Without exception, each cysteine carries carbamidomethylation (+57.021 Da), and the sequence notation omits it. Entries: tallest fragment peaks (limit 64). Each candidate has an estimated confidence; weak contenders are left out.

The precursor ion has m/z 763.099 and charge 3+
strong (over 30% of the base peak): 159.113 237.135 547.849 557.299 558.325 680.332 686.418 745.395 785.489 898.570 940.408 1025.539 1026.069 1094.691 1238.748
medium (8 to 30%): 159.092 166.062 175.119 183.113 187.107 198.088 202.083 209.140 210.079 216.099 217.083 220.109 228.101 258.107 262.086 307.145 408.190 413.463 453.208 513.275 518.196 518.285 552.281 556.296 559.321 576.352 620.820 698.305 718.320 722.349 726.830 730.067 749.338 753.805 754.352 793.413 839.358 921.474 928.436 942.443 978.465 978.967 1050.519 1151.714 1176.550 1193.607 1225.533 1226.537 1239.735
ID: VHSEVQLQQSGPVLVKPGASVK (0.99)
Chemical formula: C101H171N29O31 | Explained intensity: 47% | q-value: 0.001 | Protein: Immunoglobulin heavy variable V1-19 (Ighv1-19, A0A0A6YWX0) | Taxon: Mus musculus
Fragment annotation: [(159.113, "int. SV-CO"), (187.107, "int. SV"), (198.088, "int. QS-H2O"), (209.140, "a(2)"), (216.099, "int. QS"), (217.083, "int. SE"), (237.135, "b(2)"), (453.208, "b(4)"), (547.849, "y(11) 2+"), (552.281, "b(5)"), (558.325, "y(6)"), (576.352, "y(12) 2+"), (680.332, "b(6)"), (686.418, "y(7)"), (785.489, "y(8)"), (793.413, "b(7)"), (898.570, "y(9)"), (921.474, "b(8)"), (1026.069, "y(20) 2+"), (1094.691, "y(11)"), (1151.714, "y(12)"), (1176.550, "b(11)-NH3"), (1193.607, "b(11)"), (1238.748, "y(13)")]

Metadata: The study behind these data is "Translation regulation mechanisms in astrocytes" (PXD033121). The origin of the sample is Mus musculus. Digestion was done with trypsin. Recorded with HCD fragmentation (instrument: Q Exactive HF).